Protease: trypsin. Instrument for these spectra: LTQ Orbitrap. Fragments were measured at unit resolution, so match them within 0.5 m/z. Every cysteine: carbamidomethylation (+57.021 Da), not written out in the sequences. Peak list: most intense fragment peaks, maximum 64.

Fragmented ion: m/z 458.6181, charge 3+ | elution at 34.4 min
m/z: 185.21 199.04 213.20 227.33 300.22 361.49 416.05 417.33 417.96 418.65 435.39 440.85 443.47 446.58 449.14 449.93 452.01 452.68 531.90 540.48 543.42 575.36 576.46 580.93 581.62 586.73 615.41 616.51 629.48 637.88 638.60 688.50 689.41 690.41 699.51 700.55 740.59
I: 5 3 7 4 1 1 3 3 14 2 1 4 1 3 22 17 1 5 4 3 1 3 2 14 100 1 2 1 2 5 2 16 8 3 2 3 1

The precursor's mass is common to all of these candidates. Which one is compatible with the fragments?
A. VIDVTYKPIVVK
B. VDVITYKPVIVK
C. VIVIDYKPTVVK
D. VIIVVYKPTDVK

C, which is VIVIDYKPTVVK. Totals of matched b and y ions: 3 for A, 1 for B, 9 for C and 4 for D.

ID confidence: 99%
Fragment matches: {"y4": 446.58, "y7^2": 417.96, "y9^2": 531.90, "y10^2": 581.62, "y11^2": 637.88, "b2": 213.20, "b5": 540.48, "a2": 185.21}